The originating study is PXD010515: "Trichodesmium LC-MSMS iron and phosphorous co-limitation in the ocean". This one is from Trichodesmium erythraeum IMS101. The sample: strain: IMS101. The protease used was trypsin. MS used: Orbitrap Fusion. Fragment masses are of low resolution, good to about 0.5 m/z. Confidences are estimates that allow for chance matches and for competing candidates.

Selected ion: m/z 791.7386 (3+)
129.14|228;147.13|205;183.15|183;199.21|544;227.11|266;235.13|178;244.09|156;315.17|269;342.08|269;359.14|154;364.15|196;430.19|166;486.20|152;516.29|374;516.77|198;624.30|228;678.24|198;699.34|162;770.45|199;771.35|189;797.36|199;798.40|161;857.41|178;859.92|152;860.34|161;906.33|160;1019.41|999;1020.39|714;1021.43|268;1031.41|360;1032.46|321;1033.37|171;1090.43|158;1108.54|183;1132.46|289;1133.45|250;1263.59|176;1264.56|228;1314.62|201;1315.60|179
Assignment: LLDSGVAPEDIPLPHEFLFNK with a sodium ion in place of a proton (+21.982 Da); the site is not settled
Confidence: tentative
Peak labels:
129.14|228 y1-H2O;147.13|205 y1;183.15|183 ?;199.21|544 a2;227.11|266 b2;235.13|178 ?;244.09|156 y2-NH3;315.17|269 ?;342.08|269 b3;359.14|154 ?;364.15|196 ?;430.19|166 ?;486.20|152 b5;516.29|374 y8(2+);516.77|198 ?;624.30|228 ?;678.24|198 y18(3+) or y11(2+);699.34|162 ?;770.45|199 ?;771.35|189 ?;797.36|199 y6;798.40|161 ?;857.41|178 ?;859.92|152 y14(2+);860.34|161 ?;906.33|160 ?;1019.41|999 b10;1020.39|714 b10 isotope;1021.43|268 ?;1031.41|360 y8;1032.46|321 ?;1033.37|171 ?;1090.43|158 ?;1108.54|183 ?;1132.46|289 b11;1133.45|250 b11 isotope;1263.59|176 ?;1264.56|228 ?;1314.62|201 ?;1315.60|179 ?